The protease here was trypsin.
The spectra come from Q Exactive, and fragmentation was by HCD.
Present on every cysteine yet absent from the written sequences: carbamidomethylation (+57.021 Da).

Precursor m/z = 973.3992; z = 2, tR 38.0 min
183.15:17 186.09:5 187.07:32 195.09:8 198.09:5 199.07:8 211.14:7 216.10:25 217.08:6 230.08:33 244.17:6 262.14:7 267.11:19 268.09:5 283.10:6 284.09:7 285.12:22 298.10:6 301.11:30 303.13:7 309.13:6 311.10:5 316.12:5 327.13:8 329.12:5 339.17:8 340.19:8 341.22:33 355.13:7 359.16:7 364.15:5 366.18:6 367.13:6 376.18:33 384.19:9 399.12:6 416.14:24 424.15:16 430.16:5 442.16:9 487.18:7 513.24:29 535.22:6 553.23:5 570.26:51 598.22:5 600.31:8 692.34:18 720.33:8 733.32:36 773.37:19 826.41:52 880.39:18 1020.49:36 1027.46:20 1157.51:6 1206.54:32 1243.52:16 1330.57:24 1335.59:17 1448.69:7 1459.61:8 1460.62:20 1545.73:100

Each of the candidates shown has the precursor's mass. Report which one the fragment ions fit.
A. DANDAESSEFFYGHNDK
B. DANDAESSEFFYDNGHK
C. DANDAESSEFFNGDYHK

Option A, DANDAESSEFFYGHNDK. b and y ions matched in the spectrum: 14 for A, 11 for B and 10 for C.

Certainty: very high
Peaks accounted for: b2 187.07, y2 262.14, b3-H2O 283.10, b3-NH3 284.09, internal-DAE-H2O 298.10, b3 301.11, internal-GHN 309.13, internal-DAE 316.12, y3-NH3 359.16, internal-SEF 364.15, internal-HND 367.13, y3 376.18, b4-NH3 399.12, b4 416.14, internal-GHND 424.15, internal-NDAE 430.16, b5 487.18, y4 513.24, y5-NH3 553.23, y5 570.26, b6-H2O 598.22, y6 733.32, y7 880.39, y8 1027.46, y10 1243.52, y11 1330.57, y12 1459.61